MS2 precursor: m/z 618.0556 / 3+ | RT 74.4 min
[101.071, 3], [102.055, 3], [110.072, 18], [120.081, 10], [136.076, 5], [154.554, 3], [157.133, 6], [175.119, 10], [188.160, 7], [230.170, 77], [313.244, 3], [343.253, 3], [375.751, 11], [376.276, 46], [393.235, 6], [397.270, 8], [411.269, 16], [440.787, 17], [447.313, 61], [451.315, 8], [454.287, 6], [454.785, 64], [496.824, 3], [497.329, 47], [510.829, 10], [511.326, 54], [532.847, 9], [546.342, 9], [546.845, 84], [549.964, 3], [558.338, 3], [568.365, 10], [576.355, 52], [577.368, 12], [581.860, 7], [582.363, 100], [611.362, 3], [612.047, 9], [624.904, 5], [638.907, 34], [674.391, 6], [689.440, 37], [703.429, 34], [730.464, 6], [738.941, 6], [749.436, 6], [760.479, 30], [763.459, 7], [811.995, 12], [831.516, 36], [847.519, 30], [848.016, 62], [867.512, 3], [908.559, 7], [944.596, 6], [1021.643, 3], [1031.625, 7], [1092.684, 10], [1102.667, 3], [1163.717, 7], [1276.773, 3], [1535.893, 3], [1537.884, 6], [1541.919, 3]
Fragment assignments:
582.363  b7^2
546.845  b6^2
230.170  intact tag
454.785  b4^2
447.313  y2
511.326  b5^2
576.355  y3
376.276  y1
689.440  y4
831.516  y6
638.907  b8^2
703.429  b9^2
760.479  y5
411.269  b3^2
375.751  b2^2
1092.684  b6
612.047  prec-18^3
908.559  b4
1163.717  b7
1031.625  y8
738.941  b10^2
393.235  b1
730.464  y10^2
944.596  y7
136.076  imm Y
1102.667  y9
1021.643  b5
558.338  y3-18
102.055  imm E
Putative IDs:
#1 [TMT6plex]-YK[TMT6plex]ASIAALEAK[TMT6plex] | 99%
Molecular formula: C77[13C]12H149N16[15N]3O22; Calculated mass: 1851.1438 Da; Intensity explained: 69%; Bond coverage: 10 of 10; Protein: Myosin-9 (Myh9, Q8VDD5); Residues: 1805-1815; Organism: Mus musculus; Precursor neutral mass: 1851.145 Da; Residues the ladder does not order: none

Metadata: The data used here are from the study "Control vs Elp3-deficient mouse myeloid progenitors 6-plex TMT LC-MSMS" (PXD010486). The biological material was derived from Mus musculus. Recorded for this sample: material: bone marrow myeloid progenitor cells (Lineage- Sca1- Kit+); genotypes mixed: control (Elp3 floxed) and Elp3-deficient (Elp3 floxed vav-iCre), 3 each. Digested with trypsin. Data acquired on Q Exactive.